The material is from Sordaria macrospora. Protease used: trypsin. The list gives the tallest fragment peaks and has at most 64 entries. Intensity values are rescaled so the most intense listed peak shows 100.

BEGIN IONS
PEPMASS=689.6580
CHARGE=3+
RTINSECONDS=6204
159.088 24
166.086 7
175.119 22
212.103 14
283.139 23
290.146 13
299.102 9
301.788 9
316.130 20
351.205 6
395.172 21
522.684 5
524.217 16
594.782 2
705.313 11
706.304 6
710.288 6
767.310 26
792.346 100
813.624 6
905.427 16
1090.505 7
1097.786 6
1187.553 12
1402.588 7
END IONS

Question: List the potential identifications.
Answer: [-17.0265]-QPWEWGIPNAISSNVDDR (0.99)

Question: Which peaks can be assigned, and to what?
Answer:
175.119	y1
212.103	int(PN)
283.139	int(PNA)
290.146	y2
316.130	int(WE)
395.172	b3
524.217	b4
705.313	y6
710.288	b5
767.310	b6
792.346	y7
905.427	y8
1090.505	y10
1187.553	y11

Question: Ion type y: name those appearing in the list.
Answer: y1, y2, y6, y7, y8, y10 and y11.

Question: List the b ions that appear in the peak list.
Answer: b3, b4, b5 and b6.

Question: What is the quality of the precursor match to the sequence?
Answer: Calculated m/z: 689.6571; error: +1.4 ppm.